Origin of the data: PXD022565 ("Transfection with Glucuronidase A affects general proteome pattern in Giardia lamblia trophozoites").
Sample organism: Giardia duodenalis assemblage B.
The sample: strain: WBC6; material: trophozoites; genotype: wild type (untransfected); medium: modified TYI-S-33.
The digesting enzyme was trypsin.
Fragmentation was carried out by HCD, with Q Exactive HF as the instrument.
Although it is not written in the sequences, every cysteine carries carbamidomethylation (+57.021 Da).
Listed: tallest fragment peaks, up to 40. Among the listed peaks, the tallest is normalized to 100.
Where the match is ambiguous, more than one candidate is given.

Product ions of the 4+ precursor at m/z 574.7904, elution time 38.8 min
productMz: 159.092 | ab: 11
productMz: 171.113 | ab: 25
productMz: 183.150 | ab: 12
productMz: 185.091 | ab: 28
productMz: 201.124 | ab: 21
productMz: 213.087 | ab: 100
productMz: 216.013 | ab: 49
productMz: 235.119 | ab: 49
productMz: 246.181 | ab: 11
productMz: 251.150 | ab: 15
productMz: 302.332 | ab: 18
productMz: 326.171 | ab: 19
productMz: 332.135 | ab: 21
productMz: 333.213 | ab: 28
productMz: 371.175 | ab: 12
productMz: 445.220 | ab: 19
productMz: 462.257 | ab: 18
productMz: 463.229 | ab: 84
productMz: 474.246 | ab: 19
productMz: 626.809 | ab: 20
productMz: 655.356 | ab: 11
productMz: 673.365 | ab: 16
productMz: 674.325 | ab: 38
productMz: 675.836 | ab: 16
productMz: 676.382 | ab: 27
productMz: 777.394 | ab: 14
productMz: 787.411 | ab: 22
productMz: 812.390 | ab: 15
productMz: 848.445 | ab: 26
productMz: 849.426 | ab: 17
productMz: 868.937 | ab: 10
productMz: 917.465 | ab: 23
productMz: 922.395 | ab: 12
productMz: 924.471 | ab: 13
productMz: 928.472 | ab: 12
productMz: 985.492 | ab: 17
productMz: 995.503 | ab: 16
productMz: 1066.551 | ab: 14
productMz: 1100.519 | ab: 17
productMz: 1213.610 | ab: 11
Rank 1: HPDIPICIHLDHGDTLESVK
P(correct): 99%
Lower-ranked matches: none in contention
Formula: C100H158N28O32S
Error: +0.3 ppm
Bonds covered: 13 of 19
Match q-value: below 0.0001
Neutral mass: 2295.132 Da
Order not fixed by the main ion series: H1-P2, D3-I4, C7-I8, G13-D14, T15-L16, V19-K20
Peak identities: 185.09 -> int PD-CO; 213.09 -> int PD; 235.12 -> b2; 246.18 -> y2; 251.15 -> int IH; 326.17 -> int PDI; 332.14 -> b3-H2O; 333.21 -> y3; 371.18 -> int PIC; 445.22 -> b4-H2O; 462.26 -> y4; 463.23 -> b4; 655.36 -> b6-H2O; 673.37 -> b6; 675.84 -> y12++; 676.38 -> y6; 812.39 -> y14++; 848.45 -> y8; 868.94 -> y15++; 917.47 -> y16++; 928.47 -> b8-H2O; 985.49 -> y9; 1100.52 -> y10; 1213.61 -> y11
Likely interfering peptide: AVTTVWAAHIAEPAMR, 3+, precursor 575.31. Ions: 171.11 -> b2; 474.25 -> y4; 674.33 -> y6; 787.41 -> y7; 924.47 -> y8; 995.50 -> y9; 1066.55 -> y10